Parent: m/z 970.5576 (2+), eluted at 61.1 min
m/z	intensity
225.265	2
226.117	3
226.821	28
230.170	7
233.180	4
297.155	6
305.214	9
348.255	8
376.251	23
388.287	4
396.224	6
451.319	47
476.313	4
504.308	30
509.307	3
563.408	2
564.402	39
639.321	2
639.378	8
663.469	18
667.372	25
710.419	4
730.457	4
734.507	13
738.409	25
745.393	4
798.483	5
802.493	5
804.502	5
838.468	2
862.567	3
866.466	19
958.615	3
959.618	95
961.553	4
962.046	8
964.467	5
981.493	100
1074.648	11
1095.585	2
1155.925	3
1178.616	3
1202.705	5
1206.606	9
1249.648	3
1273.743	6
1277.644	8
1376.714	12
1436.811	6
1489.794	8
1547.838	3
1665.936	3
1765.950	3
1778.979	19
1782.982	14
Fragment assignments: 451.32 y(1) | 564.40 y(2) | 663.47 y(3) | 734.51 y(4) | 862.57 y(5) | 959.62 y(6) | 1074.65 y(7) | 1202.71 y(8) | 1273.74 y(9) | 1436.81 y(10) | 376.25 b(1) | 504.31 b(2) | 667.37 b(3) | 738.41 b(4) | 866.47 b(5) | 981.49 b(6) | 1206.61 b(8) | 1277.64 b(9) | 1376.71 b(10) | 1489.79 b(11) | 1547.84 y(11)-NH3 | 964.47 b(6)-NH3 | 348.26 a(1) | 476.31 a(2) | 639.38 a(3) | 710.42 a(4) | 838.47 a(5) | 1178.62 a(8) | 1249.65 a(9) | 961.55 parent-H2O^2 | 962.05 parent-NH3^2 | 226.12 internal-PQ | 297.16 internal-PQA | 396.22 internal-PQAV | 509.31 internal-PQAVL | 305.21 tag ion
Proposed peptide: (+304.21)-AQYAQDPQAVLK(+304.21)
Estimated confidence: confident
Formula: C75[13C]14H144N18[15N]4O25
Monoisotopic mass: 1939.1024 Da
Mass error: -0.9 ppm
Backbone bonds with an ion: 11 of 11
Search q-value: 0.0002
Species: Bdellovibrio bacteriovorus
Order taken from the database: none

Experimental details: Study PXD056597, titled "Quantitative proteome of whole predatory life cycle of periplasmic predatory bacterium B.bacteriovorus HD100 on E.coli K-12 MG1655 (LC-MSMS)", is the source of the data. The sample is from Bdellovibrio bacteriovorus HD100. Recorded for this sample: strain: HD100 and K-12 MG1655; material: cell pellet; genotype: wild type; medium: Ca/HEPES buffer. Digestion: trypsin. Source instrument: Orbitrap Fusion Lumos.